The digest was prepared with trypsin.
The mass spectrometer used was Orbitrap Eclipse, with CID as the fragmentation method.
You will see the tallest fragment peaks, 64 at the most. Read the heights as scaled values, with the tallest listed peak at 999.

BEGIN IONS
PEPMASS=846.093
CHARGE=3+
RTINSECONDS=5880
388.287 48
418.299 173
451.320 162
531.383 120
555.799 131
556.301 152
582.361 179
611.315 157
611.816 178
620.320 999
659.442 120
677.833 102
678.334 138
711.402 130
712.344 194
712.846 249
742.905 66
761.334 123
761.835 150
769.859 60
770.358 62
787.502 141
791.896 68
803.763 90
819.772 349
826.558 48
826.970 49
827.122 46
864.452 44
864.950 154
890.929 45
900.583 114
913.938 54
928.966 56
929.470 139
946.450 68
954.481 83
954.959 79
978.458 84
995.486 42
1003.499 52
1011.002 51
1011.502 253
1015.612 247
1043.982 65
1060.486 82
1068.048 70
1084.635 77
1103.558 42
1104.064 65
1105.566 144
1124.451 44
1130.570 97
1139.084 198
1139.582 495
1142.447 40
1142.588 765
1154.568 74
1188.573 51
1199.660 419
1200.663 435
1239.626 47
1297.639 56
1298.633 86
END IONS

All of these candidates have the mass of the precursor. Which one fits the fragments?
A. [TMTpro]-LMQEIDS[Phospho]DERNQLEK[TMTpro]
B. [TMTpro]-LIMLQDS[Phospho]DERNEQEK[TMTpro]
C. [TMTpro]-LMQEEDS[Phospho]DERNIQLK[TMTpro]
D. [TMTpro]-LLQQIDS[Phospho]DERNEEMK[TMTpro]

Chosen: D ([TMTpro]-LLQQIDS[Phospho]DERNEEMK[TMTpro]).

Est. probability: 99%
Annotation: y1 at 451.320, y2 at 582.361, y3 at 711.402, y5 at 954.481, y6++ at 555.799, y7 at 1239.626, y7++ at 620.320, y8++ at 677.833, y9++ at 761.334, b1 at 418.299, b2 at 531.383, b3 at 659.442, b4 at 787.502, b5 at 900.583, b6 at 1015.612, b8 at 1297.639, b10++ at 791.896, y7-H2O++ at 611.315, y9-H3PO4++ at 712.344, y10-H3PO4++ at 769.859, y14-H3PO4++ at 1011.002, b7-H3PO4 at 1084.635, b8-H3PO4 at 1199.660, b10-H3PO4++ at 742.905, b12-H3PO4++ at 864.452, b13-H3PO4++ at 928.966, y6++ isotope at 556.301, y7-H2O++ isotope at 611.816, y8++ isotope at 678.334, y9-H3PO4++ isotope at 712.846, y9++ isotope at 761.835, y10-H3PO4++ isotope at 770.358, b8-H3PO4 isotope at 1200.663, b8 isotope at 1298.633